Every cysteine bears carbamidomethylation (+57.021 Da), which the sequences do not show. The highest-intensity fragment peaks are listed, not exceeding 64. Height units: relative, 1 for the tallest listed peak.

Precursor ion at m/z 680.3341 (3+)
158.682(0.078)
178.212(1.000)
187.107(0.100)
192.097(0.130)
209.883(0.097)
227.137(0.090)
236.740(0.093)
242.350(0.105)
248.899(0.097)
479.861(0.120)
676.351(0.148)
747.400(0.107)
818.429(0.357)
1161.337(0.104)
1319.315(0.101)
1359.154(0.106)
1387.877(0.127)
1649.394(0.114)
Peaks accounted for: 676.351 [y5], 747.400 [y6 +A], 818.429 [y7 +A]
Match: NEVSDTFVETVAAPWFAR (60%)
Precursor neutral mass: 2037.980 Da

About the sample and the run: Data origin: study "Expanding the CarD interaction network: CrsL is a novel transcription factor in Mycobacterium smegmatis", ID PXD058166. Sample origin: Mycolicibacterium smegmatis. Recorded for this sample: material: cells; genotype: ApeB-FLAG; treatment: anhydrotetracycline induction; dose: 10 ng/mL anhydrotetracycline; time: stationary phase (24 h); medium: Middlebrook 7H9 with 0.2% glycerol and 0.05% Tween 80; extract: anti-FLAG immunoprecipitation eluate. Proteolytic enzyme: trypsin. Spectra were recorded on Orbitrap Fusion Lumos using HCD fragmentation.